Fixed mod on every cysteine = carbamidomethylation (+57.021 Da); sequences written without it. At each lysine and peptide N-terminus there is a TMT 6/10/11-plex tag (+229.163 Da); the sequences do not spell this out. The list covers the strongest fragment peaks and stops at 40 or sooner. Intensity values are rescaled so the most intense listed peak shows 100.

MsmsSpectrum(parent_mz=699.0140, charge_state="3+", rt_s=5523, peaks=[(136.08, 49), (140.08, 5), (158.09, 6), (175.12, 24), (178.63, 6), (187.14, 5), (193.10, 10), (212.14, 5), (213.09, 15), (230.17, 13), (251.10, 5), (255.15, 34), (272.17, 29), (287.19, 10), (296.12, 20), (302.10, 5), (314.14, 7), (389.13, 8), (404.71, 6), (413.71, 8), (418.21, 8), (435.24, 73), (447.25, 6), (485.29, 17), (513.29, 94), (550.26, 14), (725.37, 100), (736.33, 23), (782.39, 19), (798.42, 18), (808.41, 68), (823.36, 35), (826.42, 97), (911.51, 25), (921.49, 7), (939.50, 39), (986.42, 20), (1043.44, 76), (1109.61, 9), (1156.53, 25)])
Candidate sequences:
- GPEPDTIIGYSGEDYPR: 0.99
Mods: only the fixed ones; Chemical formula: C90[13C]4H140N21[15N]O32; Calculated mass: 2094.0109 Da; Matched intensity: 93%; Bonds covered: 13 of 16; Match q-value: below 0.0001; Taxon: Mus musculus; Precursor neutral mass: 2094.020 Da
Marked peaks:
175.12  y1
272.17  y2
435.24  y3
550.26  y4
736.33  y6
823.36  y7
986.42  y8
1043.44  y9
1156.53  y10
287.19  b1
513.29  b3
725.37  b5
826.42  b6
939.50  b7
1109.61  b9
158.09  y1-NH3
255.15  y2-NH3
418.21  y3-NH3
808.41  b6-H2O
921.49  b7-H2O
485.29  a3
798.42  a6
911.51  a7
213.09  internal PD
251.10  internal YS
296.12  internal PDT-H2O
302.10  internal GED
314.14  internal PDT
389.13  internal SGED
136.08  immonium Y
230.17  tag ion

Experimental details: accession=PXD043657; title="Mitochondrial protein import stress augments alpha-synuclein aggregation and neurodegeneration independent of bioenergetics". Taxon: Mus musculus. Conditions of this sample: material: spinal cord, Triton X-100 insoluble fraction; extract: 0.5% Triton X-100 insoluble fraction. Protease for the digest: trypsin. Measurements were performed with Orbitrap Fusion Lumos as the instrument.